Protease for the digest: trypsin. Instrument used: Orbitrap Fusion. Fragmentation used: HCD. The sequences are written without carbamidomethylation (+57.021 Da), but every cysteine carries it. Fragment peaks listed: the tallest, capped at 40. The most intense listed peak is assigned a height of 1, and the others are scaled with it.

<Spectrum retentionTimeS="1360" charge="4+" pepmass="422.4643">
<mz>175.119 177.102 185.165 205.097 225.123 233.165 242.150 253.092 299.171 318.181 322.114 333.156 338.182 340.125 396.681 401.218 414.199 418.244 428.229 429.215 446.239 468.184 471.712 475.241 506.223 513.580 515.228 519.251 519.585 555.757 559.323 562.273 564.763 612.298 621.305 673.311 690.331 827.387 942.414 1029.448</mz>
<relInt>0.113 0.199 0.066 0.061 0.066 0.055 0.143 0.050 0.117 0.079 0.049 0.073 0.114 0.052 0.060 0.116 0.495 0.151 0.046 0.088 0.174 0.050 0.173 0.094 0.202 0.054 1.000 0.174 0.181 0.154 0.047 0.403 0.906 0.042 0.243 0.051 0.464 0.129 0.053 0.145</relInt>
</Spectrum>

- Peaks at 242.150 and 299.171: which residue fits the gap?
  Spacing 57.021 -> glycine (G), residue mass 57.021.

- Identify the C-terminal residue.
  Arginine (R)

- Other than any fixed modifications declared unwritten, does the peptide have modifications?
  None to report.

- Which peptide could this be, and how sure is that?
  IQGFIVSDHQSHYR, probability 99%

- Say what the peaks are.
  175.119 [y1], 177.102 [int(GF-CO)], 205.097 [int(GF)], 225.123 [b2-NH3], 242.150 [b2], 253.092 [int(DH)], 299.171 [b3], 318.181 [int(GFI)], 322.114 [int(SDH-H2O)], 333.156 [int(QGF)], 338.182 [y2], 340.125 [int(SDH)], 414.199 [y6²⁺], 418.244 [a4], 428.229 [b4-H2O], 429.215 [b4-NH3], 446.239 [b4], 468.184 [int(SDHQ)], 471.712 [y7²⁺], 475.241 [y3], 506.223 [y8-H2O²⁺], 515.228 [y8²⁺], 555.757 [y9-H2O²⁺], 559.323 [b5], 562.273 [y4], 564.763 [y9²⁺], 612.298 [y10-H2O²⁺], 621.305 [y10²⁺], 673.311 [y5-NH3], 690.331 [y5], 827.387 [y6], 942.414 [y7], 1029.448 [y8]

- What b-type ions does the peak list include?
  b2, b3, b4 and b5.

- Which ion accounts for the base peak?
  For m/z 515.228, the assignment is y8²⁺: the last 8 residues (SDHQSHYR), charge 2+.